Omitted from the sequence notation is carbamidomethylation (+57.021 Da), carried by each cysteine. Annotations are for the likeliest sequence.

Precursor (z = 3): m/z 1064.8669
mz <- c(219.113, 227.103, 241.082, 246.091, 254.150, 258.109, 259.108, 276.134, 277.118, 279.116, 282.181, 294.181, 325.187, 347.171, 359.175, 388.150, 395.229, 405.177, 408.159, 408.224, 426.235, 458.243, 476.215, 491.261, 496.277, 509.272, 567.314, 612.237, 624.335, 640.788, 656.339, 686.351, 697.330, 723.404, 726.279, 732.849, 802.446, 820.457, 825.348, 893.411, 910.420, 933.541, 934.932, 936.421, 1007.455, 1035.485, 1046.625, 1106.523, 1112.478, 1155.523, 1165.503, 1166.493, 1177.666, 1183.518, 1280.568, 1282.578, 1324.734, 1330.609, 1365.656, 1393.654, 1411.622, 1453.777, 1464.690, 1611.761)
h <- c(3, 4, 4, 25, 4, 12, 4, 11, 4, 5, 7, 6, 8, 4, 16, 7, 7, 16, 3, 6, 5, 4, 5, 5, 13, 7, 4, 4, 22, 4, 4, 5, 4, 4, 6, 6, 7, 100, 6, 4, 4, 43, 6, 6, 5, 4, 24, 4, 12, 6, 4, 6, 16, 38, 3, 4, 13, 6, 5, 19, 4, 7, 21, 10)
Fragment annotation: {"y2 +FK": 294.181, "y3 +T": 395.229, "y4 +T": 496.277, "y5 +A": 567.314, "y6 +G": 624.335, "y7 +V": 723.404, "y8 +P": 820.457, "y9 +L": 933.541, "y10 +I": 1046.625, "y11 +M": 1177.666, "y12 +F": 1324.734, "y13 +E": 1453.777, "b2 +MN": 246.091, "b3 +I": 359.175, "b4 +V": 458.243, "b9": 910.420, "b11 +SD": 1112.478, "b12 +A": 1183.518, "b13 +P": 1280.568, "b13++": 640.788, "b14 +I": 1393.654, "b14++": 697.330, "b15 +A": 1464.690, "b15++": 732.849, "b16 +F": 1611.761, "b18++ +QE": 934.932, "y8-H2O": 802.446, "b12-H2O": 1165.503, "b12-NH3": 1166.493, "a12": 1155.523, "a14": 1365.656, "int AF": 219.113, "int PVG": 254.150, "int QE": 258.109, "int EF-H2O": 259.108, "int FQ": 276.134, "int EF": 277.118, "int FM": 279.116, "int API": 282.181, "int PVGA": 325.187, "int AFQ": 347.171, "int FQE": 405.177, "int EFM": 408.159, "int PVGAT": 426.235, "int AFQE": 476.215, "int PIAFQE": 686.351}
Peptide call: MNIVNGGSHSDAPIAFQEFMILPVGATTFK
P(correct): 99%
PTMs: none; Formula: C144H222N36O42S2; Matched intensity: 86%; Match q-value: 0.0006; Observed mass: 3191.579 Da; Order not fixed by the main ion series: M1-N2, N5-H9, S10-D11, F29-K30

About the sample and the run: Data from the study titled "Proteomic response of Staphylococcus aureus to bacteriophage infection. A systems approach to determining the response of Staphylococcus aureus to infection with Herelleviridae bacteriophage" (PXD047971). Source species: Staphylococcus aureus. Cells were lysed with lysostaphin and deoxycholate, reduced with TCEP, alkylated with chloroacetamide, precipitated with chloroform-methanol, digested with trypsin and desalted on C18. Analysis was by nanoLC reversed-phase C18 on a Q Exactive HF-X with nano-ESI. The sample: strain: SA191REV (sequence type 239); material: cells; medium: LB. Cleavage enzyme: trypsin.